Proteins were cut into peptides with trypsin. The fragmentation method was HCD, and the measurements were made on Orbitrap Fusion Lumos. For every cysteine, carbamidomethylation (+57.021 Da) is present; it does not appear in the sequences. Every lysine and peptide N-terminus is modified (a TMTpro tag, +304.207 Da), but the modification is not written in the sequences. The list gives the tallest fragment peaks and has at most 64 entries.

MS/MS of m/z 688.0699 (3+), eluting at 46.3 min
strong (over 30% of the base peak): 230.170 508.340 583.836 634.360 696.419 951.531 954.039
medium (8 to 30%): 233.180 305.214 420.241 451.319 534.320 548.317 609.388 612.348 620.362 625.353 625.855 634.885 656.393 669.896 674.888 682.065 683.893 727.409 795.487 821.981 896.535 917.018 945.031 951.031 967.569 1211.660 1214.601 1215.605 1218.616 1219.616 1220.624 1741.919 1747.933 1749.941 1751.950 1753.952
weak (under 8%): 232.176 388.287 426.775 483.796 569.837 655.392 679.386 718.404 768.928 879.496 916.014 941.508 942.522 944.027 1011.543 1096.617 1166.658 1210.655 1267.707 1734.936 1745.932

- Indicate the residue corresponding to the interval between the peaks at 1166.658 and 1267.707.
  The gap comes to 101.049. The residue that fits is threonine (T), residue mass 101.048.

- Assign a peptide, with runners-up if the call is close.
  DKNEATVSTGK
Assignment confidence: firm, 99%

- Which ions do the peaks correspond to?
  451.319: y1
508.340: y2
609.388: y3
696.419: y4
795.487: y5
896.535: y6
967.569: y7
1096.617: y8
1210.655: y9
821.981: y10^2
420.241: b1
426.775: b2^2
483.796: b3^2
548.317: b4^2
1166.658: b5
583.836: b5^2
1267.707: b6
634.360: b6^2
683.893: b7^2
727.409: b8^2
625.353: b6-H2O^2
674.888: b7-H2O^2
718.404: b8-H2O^2
768.928: b9-H2O^2
682.065: precursor-H2O^3
305.214: cleaved tag
625.855: b6-H2O^2 iso1
1211.660: y9 iso1

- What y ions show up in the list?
  y1, y2, y3, y4, y5, y6, y7, y8, y9 and y10.

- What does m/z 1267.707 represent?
  The annotation at m/z 1267.707 is b6, which stands for the first 6 residues (DKNEAT), charge 1+.